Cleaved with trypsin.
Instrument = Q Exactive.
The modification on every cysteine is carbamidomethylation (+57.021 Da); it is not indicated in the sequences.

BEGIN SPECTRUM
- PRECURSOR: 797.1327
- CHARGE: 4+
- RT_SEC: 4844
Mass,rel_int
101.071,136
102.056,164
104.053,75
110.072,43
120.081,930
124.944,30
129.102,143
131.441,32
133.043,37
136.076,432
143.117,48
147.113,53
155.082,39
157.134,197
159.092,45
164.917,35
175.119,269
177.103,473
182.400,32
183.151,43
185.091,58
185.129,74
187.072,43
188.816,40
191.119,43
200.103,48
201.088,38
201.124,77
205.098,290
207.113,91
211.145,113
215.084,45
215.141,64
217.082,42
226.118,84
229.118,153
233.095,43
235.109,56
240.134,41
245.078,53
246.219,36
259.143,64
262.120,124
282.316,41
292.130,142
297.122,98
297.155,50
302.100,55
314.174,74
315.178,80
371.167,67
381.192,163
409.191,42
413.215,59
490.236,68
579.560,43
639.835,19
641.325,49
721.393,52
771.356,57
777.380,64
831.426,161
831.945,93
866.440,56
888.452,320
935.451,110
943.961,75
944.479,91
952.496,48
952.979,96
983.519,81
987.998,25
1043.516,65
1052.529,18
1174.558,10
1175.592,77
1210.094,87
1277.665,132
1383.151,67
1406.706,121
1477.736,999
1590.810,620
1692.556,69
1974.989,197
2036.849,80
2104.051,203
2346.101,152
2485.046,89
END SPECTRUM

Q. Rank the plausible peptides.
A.
1. GFGFVEMADEGAAQNAIAELNEKEFEGRR (0.99)

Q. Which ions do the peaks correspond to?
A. 101.071 -> Imm-Q, 102.056 -> Imm-E, 104.053 -> Imm-M, 120.081 -> Imm-F, 157.134 -> internal AI-CO, 175.119 -> y1, 177.103 -> a2, 185.129 -> internal AI, 187.072 -> internal AD, 200.103 -> internal AQ, 201.088 -> internal AE, 201.124 -> internal VE-CO, 205.098 -> b2, 217.082 -> internal DE-CO, 229.118 -> internal VE, 245.078 -> internal DE, 259.143 -> y4^2, 262.120 -> b3, 302.100 -> internal DEG, 381.192 -> a4, 409.191 -> b4, 490.236 -> b5-H2O, 831.426 -> y14^2, 888.452 -> y15^2, 943.961 -> y16-NH3^2, 952.496 -> y16^2, 987.998 -> y17^2, 1043.516 -> y28^3, 1277.665 -> y10, 1406.706 -> y11, 1477.736 -> y12, 1590.810 -> y13, 1974.989 -> y17